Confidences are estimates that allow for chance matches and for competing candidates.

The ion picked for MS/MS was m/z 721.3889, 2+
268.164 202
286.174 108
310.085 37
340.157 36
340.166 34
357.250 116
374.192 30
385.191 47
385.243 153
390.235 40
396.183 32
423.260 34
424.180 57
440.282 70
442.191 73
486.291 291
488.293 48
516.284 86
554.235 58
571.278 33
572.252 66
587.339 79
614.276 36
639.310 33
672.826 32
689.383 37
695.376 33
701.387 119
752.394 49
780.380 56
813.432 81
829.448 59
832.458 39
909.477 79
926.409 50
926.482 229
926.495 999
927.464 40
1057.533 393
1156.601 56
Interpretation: ATIVMPQNTPEIK (confidence 0.99)
Formula: C63H108N16O20S
Explained intensity: 67%
Protein's organism: Schizosaccharomyces pombe
What each peak is:
y4 486.291
y5 587.339
y6 701.387
y7 829.448
y8 926.495
y9 1057.533
y10 1156.601
b3 286.174
b4 385.243
b5 516.284
b3-H2O 268.164
a4 357.250
a5 488.293
internal-NTPE 442.191

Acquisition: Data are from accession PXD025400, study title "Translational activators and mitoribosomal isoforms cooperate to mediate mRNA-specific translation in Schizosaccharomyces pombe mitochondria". The sample derives from Schizosaccharomyces pombe 927. Sample conditions: material: mitochondria; extract: anti-cMyc immunoprecipitate. Protease used: trypsin. The instrument used was timsTOF Pro.